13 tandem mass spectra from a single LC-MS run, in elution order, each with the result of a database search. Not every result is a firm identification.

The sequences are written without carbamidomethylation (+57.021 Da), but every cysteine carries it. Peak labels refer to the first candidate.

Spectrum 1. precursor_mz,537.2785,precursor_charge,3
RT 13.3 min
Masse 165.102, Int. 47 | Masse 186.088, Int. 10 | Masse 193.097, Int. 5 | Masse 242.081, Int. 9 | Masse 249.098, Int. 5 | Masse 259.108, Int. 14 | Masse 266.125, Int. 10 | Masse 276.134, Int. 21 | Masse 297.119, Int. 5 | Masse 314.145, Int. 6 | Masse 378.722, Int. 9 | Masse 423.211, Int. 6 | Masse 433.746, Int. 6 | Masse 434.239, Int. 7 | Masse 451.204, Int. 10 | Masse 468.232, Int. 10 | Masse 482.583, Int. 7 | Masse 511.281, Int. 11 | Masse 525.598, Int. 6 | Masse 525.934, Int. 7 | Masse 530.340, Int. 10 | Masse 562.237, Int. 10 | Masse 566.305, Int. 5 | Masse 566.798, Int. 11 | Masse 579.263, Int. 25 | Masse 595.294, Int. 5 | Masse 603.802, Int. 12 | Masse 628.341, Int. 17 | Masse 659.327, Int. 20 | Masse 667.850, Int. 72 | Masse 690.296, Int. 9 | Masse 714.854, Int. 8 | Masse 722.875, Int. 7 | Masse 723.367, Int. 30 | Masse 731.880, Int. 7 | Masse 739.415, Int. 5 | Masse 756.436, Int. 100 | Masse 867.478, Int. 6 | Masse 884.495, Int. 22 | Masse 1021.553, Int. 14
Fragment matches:
186.088 internal QG
259.108 b(2)-NH3
266.125 internal QH
276.134 b(2)
314.145 internal QGQ
378.722 y(6)(2+)
433.746 y(7)-H2O(2+)
434.239 y(7)-NH3(2+)
451.204 internal GQQH
511.281 y(8)(2+)
530.340 y(4)
566.305 y(9)-H2O(2+)
566.798 y(9)-NH3(2+)
667.850 y(11)(2+)
722.875 y(12)-H2O(2+)
731.880 y(12)(2+)
739.415 y(6)-NH3
756.436 y(6)
884.495 y(7)
1021.553 y(8)
ID: FQGQQHQPEQVRK (0.99)
Modifications: none
Theoretical neutral mass: 1608.8121 Da
Precursor mass error: +1.0 ppm
Matched intensity: 59%
Stretches of unproven order: G3-Q5, P8-E9, Q10-K13

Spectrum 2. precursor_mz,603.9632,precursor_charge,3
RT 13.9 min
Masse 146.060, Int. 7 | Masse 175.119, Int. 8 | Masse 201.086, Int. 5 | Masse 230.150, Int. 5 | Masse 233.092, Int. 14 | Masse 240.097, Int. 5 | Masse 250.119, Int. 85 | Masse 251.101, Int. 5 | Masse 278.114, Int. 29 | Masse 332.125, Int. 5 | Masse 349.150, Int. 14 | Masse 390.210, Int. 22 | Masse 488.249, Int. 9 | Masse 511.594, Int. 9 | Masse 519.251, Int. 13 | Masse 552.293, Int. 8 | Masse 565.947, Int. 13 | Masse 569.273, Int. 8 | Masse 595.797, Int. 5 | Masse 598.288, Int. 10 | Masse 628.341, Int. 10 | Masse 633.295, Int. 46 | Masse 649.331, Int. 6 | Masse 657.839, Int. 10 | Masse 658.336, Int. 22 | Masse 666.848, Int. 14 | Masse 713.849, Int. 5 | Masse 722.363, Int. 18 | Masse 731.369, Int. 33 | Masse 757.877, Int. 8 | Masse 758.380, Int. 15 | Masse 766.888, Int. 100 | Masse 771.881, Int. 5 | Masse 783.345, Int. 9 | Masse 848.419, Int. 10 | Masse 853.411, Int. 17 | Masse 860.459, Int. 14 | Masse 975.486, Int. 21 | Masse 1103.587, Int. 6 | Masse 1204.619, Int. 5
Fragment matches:
175.119 y(1)
201.086 internal AE
230.150 internal TK
250.119 a(2)
278.114 b(2)
332.125 b(3)-NH3
349.150 b(3)
390.210 y(4)
488.249 y(9)(2+)
511.594 y(14)(3+)
519.251 y(5)
552.293 y(10)(2+)
565.947 y(15)(3+)
598.288 parent-NH3(3+)
633.295 y(6)
657.839 y(12)-H2O(2+)
658.336 y(12)-NH3(2+)
666.848 y(12)(2+)
722.363 y(13)-H2O(2+)
731.369 y(13)(2+)
757.877 y(14)-H2O(2+)
758.380 y(14)-NH3(2+)
766.888 y(14)(2+)
848.419 y(15)(2+)
860.459 y(8)
975.486 y(9)
1103.587 y(10)
1204.619 y(11)
ID: NYAEQTKDKVNEGASR (0.99)
Modifications: none
Theoretical neutral mass: 1808.8653 Da
Precursor mass error: +1.4 ppm
Matched intensity: 85%
Stretches of unproven order: K9-V10, G13-S15

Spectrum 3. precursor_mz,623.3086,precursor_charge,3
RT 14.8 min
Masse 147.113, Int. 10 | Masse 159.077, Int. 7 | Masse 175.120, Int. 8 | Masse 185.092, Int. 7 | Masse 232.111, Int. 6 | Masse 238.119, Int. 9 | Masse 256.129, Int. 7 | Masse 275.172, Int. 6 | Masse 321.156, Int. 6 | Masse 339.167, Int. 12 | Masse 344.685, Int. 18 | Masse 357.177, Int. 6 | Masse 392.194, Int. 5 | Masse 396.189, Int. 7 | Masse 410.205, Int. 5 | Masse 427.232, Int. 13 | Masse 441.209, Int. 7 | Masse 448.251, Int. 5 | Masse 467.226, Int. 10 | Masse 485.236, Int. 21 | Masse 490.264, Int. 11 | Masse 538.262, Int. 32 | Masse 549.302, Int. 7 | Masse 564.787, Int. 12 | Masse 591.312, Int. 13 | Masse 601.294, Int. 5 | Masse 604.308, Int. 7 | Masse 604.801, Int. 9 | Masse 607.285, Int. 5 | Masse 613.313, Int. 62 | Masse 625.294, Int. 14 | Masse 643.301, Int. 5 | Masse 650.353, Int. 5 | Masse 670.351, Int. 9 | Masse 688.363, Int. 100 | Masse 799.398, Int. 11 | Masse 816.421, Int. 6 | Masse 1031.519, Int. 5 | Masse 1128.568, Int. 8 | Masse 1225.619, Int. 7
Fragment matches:
147.113 y(1)
159.077 b(2)
185.092 internal PS
238.119 b(3)-H2O
256.129 b(3)
275.172 y(3)
339.167 internal PPGS
344.685 y(8)(2+)
357.177 internal TPSA
396.189 b(5)-H2O
410.205 internal PPGSA
441.209 internal PGSAQ
485.236 internal PSATQ
490.264 y(6)
538.262 internal PPGSAQ
564.787 y(13)(2+)
591.312 y(7)
604.308 y(14)-H2O(2+)
604.801 y(14)-NH3(2+)
613.313 y(14)(2+)
625.294 b(7)-H2O
643.301 b(7)
670.351 y(8)-H2O
688.363 y(8)
799.398 y(9)-NH3
816.421 y(9)
1031.519 y(12)
1128.568 y(13)
1225.619 y(14)
ID: GTPSATQPPGSAQPTGSAGAK (0.99)
Modifications: none
Theoretical neutral mass: 1866.9072 Da
Precursor mass error: -1.7 ppm
Matched intensity: 85%
Stretches of unproven order: G1-T2, S4-Q7, G10-A12, G16-A18, G19-A20

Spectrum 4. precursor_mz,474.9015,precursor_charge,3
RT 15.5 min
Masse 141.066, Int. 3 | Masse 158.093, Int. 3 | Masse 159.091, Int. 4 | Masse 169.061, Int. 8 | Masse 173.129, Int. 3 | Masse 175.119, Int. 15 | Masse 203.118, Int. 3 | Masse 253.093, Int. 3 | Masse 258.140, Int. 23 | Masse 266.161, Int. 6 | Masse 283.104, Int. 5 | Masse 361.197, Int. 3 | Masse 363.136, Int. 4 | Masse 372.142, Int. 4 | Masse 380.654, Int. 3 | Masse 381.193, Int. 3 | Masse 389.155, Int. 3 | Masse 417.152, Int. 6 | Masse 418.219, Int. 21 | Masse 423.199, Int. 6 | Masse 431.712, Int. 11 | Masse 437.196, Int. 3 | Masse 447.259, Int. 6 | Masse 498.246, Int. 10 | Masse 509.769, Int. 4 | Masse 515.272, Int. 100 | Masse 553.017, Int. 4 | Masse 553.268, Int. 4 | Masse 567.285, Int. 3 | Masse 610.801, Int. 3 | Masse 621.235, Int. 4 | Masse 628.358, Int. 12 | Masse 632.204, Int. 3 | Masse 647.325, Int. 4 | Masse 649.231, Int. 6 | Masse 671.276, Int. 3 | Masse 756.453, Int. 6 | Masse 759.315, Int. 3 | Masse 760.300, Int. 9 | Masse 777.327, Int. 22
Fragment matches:
158.093 y(1)-NH3
159.091 Imm-W
169.061 b(2)-H2O
175.119 y(1)
253.093 internal DH
258.140 y(4)(2+)
266.161 internal HK
283.104 b(3)-H2O
361.197 y(2)
418.219 y(3)
447.259 y(7)(2+)
498.246 y(4)-NH3
515.272 y(4)
628.358 y(5)
647.325 y(11)(2+)
649.231 b(6)-H2O
756.453 y(6)
777.327 b(7)-H2O
ID: EGNNDHKIPGWR (0.99)
Modifications: none
Theoretical neutral mass: 1421.6800 Da
Precursor mass error: +1.9 ppm
Matched intensity: 74%
Stretches of unproven order: G2-D5

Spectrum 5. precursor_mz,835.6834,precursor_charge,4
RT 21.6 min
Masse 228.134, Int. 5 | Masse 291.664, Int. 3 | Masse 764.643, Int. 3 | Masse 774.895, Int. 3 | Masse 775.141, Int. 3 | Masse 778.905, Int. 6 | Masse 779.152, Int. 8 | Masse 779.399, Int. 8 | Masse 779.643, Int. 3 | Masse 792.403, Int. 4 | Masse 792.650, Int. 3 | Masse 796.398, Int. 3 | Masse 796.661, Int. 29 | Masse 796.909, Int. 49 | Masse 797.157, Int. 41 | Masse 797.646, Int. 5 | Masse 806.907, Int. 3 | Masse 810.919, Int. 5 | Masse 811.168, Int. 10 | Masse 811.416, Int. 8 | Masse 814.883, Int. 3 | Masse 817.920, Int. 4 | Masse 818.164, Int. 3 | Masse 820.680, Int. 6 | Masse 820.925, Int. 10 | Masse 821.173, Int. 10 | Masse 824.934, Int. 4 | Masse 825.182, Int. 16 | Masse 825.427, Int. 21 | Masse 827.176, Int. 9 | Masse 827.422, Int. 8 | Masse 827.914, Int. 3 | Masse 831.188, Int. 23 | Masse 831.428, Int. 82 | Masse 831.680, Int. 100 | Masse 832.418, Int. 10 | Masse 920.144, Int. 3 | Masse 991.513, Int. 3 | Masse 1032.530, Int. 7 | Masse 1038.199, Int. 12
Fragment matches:
228.134 b(2)
291.664 y(5)(2+)
764.643 y(26)(4+)
778.905 y(27)(4+)
779.152 y(27)(4+) 13C
779.399 y(27)(4+) 13C2
779.643 y(27)(4+) 13C3
810.919 y(28)(4+)
811.168 y(28)(4+) 13C
811.416 y(28)(4+) 13C2
831.188 parent-H2O(4+)
831.428 parent-NH3(4+)
831.680 parent-NH3(4+) 13C
920.144 b(24)(3+)
1038.199 y(27)(3+)
ID: VQGPFGVIRPPLRGQRPQEEEEEEGRHGR (0.60)

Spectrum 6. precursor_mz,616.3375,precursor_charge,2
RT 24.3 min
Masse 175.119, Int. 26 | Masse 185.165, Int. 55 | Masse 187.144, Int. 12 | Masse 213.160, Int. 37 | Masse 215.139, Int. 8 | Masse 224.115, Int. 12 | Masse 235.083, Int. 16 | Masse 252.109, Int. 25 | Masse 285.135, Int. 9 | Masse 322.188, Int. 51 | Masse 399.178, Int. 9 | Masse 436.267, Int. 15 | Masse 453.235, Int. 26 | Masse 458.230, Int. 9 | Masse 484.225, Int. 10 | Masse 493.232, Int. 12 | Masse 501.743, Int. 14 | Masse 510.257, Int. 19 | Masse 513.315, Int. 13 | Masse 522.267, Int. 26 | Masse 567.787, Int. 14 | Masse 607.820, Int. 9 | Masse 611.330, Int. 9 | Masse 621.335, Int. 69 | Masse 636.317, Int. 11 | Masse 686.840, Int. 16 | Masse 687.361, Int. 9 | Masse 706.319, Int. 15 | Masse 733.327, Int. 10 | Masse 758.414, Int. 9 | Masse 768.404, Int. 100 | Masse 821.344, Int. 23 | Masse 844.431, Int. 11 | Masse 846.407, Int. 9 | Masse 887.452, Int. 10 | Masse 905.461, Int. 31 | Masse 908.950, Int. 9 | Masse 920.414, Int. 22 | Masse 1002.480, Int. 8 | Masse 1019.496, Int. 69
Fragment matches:
175.119 y(1)
185.165 a(2)
213.160 b(2)
224.115 internal NH-CO
252.109 internal NH
285.135 internal HF
322.188 y(2)
399.178 internal NHF
453.235 y(7)(2+)
501.743 y(8)-NH3(2+)
510.257 y(8)(2+)
522.267 y(4)
607.820 parent-NH3(2+)
611.330 b(5)
621.335 y(5)
768.404 y(6)
887.452 y(7)-H2O
905.461 y(7)
1002.480 y(8)-NH3
1019.496 y(8)
ID: LVNHFVAEFR (0.99)
Modifications: none
Theoretical neutral mass: 1230.6509 Da
Precursor mass error: +7.7 ppm
Matched intensity: 71%
Stretches of unproven order: L1-V2, A7-E8

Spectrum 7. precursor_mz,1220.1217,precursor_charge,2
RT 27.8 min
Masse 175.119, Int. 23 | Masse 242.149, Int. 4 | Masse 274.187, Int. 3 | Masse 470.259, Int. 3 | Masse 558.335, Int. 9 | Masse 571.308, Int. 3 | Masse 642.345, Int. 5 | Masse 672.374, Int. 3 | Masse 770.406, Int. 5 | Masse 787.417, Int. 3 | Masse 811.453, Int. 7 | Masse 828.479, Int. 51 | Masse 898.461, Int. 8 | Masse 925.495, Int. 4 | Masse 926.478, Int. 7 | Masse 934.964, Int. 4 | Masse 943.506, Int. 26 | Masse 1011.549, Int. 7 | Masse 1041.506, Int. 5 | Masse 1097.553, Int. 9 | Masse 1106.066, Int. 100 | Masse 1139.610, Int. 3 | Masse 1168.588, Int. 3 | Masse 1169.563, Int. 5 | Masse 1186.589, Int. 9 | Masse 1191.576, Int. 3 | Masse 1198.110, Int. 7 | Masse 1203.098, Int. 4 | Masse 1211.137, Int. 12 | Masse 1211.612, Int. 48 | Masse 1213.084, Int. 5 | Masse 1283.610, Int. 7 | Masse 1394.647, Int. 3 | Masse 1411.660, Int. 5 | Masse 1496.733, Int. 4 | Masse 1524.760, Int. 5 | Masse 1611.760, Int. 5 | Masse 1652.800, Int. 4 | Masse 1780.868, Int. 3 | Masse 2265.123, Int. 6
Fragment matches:
175.119 y(1)
242.149 internal LQ
274.187 y(2)
470.259 b(4)
558.335 y(5)
571.308 b(5)
642.345 b(6)
770.406 b(7)
811.453 y(7)-NH3
828.479 y(7)
898.461 b(8)
925.495 y(8)-H2O
926.478 y(8)-NH3
934.964 y(16)(2+)
943.506 y(8)
1011.549 b(9)
1041.506 y(9)-NH3
1097.553 y(19)-NH3(2+)
1106.066 y(19)(2+)
1139.610 b(10)
1168.588 y(10)-H2O
1169.563 y(10)-NH3
1186.589 y(10)
1211.612 parent-NH3(2+)
1283.610 y(11)-NH3
1411.660 y(12)-NH3
1496.733 b(13)
1524.760 y(13)-NH3
1611.760 b(14)
1652.800 y(14)-NH3
1780.868 y(15)-NH3
2265.123 b(20)
ID: IDLQTAQQLQNQDDNRGNIVR (0.99)
Modifications: none
Theoretical neutral mass: 2438.2262 Da
Precursor mass error: +1.1 ppm
Matched intensity: 90%
Stretches of unproven order: I1-D2, L3-Q4, Q12-D13, N15-R16, G17-I19

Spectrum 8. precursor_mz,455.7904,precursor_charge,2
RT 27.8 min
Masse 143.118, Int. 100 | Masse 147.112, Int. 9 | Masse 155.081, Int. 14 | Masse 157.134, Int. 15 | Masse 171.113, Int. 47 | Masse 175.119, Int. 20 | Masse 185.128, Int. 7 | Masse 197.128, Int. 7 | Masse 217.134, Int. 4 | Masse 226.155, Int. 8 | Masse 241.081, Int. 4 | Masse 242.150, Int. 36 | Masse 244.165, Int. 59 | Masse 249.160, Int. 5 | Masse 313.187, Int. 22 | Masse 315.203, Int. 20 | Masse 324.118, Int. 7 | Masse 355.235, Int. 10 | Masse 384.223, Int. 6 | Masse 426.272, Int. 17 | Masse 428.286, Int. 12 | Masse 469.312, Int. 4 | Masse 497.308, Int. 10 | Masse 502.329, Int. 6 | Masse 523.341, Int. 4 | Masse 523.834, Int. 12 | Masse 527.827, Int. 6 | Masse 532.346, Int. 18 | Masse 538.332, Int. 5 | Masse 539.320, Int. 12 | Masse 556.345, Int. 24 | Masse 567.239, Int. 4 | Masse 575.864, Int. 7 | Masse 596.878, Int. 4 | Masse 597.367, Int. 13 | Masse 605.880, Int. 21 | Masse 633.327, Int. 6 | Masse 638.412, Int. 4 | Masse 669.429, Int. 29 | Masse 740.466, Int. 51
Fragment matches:
143.118 a(2)
147.112 y(1)
157.134 internal LA-CO
171.113 b(2)
185.128 internal LA
226.155 y(2)-H2O
242.150 b(3)
244.165 y(2)
313.187 internal ALQ
315.203 y(3)
355.235 b(4)
426.272 internal LALQ
428.286 y(4)
539.320 y(5)-NH3
556.345 y(5)
669.429 y(6)
740.466 y(7)
ID: GLALQLAPK (0.99)
Modifications: none
Theoretical neutral mass: 909.5648 Da
Precursor mass error: +1.6 ppm
Matched intensity: 71%
Stretches of unproven order: G1-L2

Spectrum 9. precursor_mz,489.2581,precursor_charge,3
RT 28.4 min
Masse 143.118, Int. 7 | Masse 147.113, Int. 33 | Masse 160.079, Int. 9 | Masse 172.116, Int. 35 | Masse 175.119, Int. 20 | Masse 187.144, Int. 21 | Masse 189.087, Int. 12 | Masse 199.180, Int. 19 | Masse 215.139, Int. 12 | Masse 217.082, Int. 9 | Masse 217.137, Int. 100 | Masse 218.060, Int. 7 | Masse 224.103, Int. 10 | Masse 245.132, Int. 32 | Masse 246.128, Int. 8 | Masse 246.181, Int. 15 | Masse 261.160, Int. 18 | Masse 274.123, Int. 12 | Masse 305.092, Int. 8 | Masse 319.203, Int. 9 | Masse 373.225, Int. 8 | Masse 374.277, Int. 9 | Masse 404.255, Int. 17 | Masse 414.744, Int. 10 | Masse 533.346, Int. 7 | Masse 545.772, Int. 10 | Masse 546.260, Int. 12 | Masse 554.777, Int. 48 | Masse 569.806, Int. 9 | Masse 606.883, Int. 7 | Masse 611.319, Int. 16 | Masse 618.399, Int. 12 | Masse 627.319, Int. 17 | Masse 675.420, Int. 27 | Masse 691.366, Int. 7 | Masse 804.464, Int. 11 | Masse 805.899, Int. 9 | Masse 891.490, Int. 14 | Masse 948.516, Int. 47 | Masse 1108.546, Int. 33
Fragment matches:
147.113 y(1)
189.087 internal SE-CO
217.082 internal SE
217.137 a(2)
218.060 internal CG
245.132 b(2)
246.128 internal IC-CO
246.181 y(2)
274.123 internal IC
305.092 internal CGS
373.225 internal PFK
374.277 y(3)
545.772 y(10)-H2O(2+)
546.260 y(10)-NH3(2+)
554.777 y(10)(2+)
611.319 y(11)(2+)
618.399 y(5)
675.420 y(6)
804.464 y(7)
891.490 y(8)
948.516 y(9)
1108.546 y(10)
ID: MLICGSEGPFKVK (0.99)
Modifications: only the fixed ones
Theoretical neutral mass: 1464.7469 Da
Precursor mass error: +3.8 ppm
Matched intensity: 66%
Stretches of unproven order: M1-L2, P9-F10

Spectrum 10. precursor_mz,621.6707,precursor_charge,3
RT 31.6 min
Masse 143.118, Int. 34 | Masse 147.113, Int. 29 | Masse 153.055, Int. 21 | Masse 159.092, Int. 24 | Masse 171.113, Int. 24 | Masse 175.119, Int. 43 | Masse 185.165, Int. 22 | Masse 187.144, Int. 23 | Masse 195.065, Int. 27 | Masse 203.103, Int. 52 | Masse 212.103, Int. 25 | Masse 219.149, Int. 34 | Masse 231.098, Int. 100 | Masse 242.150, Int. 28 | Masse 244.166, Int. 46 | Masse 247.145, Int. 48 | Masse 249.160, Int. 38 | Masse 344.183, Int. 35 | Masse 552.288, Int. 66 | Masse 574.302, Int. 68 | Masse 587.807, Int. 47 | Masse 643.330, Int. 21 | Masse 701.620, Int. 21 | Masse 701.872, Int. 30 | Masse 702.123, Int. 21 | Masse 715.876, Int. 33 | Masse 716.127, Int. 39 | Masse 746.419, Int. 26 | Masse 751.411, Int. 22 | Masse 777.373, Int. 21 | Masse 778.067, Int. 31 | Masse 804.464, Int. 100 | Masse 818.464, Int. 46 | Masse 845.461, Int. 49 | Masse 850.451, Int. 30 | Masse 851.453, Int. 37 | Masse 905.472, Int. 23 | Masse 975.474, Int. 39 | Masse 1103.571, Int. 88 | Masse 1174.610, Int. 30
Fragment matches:
147.113 y(1)
203.103 a(2)
231.098 b(2)
344.183 b(3)
552.288 y(10)(2+)
587.807 y(11)(2+)
701.872 y(13)-H2O(2+)
751.411 y(14)-H2O(2+)
905.472 y(8)
1103.571 y(10)
1174.610 y(11)
ID: TEIVFVAPTGEEISSRK (0.90)
Modifications: none
Theoretical neutral mass: 1861.9785 Da
Precursor mass error: +6.3 ppm
Matched intensity: 34%
Stretches of unproven order: T1-E2, V4-V6, P8-T9, G10-R16

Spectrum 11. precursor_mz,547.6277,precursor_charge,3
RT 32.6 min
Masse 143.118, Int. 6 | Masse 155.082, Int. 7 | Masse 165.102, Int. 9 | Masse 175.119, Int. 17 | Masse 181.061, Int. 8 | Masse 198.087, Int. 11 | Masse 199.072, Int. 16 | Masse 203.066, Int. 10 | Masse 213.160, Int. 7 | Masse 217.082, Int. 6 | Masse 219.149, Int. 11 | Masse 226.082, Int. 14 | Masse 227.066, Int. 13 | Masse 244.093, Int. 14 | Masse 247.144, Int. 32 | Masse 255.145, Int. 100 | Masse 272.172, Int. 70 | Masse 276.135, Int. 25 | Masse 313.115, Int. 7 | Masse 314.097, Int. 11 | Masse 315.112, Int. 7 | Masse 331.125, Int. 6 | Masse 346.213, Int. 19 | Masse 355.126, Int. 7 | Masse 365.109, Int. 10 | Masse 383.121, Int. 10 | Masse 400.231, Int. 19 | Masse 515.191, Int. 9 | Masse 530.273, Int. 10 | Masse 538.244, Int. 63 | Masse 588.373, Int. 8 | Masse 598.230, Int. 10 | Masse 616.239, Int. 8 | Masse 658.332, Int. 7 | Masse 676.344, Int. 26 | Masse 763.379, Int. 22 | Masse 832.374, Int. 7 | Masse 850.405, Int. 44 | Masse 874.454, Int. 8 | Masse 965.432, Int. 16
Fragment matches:
143.118 a(2)
874.454 y(8)
ID: LGFVNHVVEEGEALK (0.60)

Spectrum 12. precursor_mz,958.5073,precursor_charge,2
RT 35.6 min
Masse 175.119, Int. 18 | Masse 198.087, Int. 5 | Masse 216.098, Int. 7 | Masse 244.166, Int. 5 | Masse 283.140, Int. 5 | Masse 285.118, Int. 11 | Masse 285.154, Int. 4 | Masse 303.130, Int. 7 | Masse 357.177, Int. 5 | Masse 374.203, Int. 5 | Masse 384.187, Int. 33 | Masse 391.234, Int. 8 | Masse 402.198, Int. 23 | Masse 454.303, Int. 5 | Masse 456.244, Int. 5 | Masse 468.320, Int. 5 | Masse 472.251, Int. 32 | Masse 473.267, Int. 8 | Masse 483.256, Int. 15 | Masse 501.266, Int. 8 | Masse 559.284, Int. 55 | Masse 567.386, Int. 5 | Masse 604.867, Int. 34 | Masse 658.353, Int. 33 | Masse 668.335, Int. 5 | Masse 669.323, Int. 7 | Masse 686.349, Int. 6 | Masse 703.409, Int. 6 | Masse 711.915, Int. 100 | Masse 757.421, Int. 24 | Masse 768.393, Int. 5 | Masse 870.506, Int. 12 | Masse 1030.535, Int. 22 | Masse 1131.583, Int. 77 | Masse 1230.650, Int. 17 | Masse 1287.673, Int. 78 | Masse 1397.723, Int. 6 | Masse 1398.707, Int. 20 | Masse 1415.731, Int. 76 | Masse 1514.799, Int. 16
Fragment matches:
175.119 y(1)
198.087 internal NT-H2O
216.098 internal NT
283.140 b(3)-H2O
285.118 internal SNT-H2O
285.154 internal VQG
303.130 internal SNT
374.203 a(4)
384.187 b(4)-H2O
402.198 b(4)
472.251 y(4)
483.256 b(5)-H2O
501.266 b(5)
559.284 y(5)
658.353 y(6)
668.335 b(7)-H2O
669.323 b(7)-NH3
686.349 b(7)
757.421 y(7)
768.393 b(8)-NH3
870.506 y(8)
1030.535 y(9)
1131.583 y(10)
1230.650 y(11)
1287.673 y(12)
1397.723 y(13)-H2O
1398.707 y(13)-NH3
1415.731 y(13)
1514.799 y(14)
ID: VSNTVQGVTCLVVSPAER (0.99)
Modifications: only the fixed ones
Theoretical neutral mass: 1914.9833 Da
Precursor mass error: +8.7 ppm
Matched intensity: 77%
Stretches of unproven order: V1-T4, P15-E17

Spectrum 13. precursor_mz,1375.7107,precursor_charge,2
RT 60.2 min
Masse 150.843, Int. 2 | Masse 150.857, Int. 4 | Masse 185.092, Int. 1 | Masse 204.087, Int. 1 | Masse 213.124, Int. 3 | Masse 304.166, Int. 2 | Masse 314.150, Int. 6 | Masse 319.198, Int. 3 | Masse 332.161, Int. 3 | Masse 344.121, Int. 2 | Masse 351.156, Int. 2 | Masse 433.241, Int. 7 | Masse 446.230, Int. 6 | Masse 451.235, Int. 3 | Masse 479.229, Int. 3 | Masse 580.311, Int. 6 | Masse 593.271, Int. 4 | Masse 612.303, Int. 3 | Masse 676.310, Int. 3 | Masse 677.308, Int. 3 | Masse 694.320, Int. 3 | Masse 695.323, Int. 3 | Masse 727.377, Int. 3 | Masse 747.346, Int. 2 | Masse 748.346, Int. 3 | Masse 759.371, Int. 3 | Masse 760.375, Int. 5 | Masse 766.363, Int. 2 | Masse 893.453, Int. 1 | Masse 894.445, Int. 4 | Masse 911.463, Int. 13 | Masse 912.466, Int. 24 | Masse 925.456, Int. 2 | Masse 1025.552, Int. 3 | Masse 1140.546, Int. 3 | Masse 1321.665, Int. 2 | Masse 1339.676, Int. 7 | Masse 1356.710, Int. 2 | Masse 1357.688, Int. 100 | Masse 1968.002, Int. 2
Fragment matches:
344.121 b(3)
766.363 b(7)-NH3
1968.002 y(17)
ID: NNDVQLVDFVESEFLGEQVEAIKK (0.60)

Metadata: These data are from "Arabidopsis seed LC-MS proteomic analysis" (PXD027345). This sample is of Arabidopsis thaliana origin. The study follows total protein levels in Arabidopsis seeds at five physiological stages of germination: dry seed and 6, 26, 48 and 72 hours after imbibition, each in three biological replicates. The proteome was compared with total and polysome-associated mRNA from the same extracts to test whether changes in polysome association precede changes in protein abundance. The sample: strain: Columbia-0; material: germinating seeds; genotype: wild type; extract: total protein, chloroform/methanol precipitation, tryptic digest. The proteins were cleaved with trypsin. MS2 spectra: HCD, acquired on Q Exactive HF.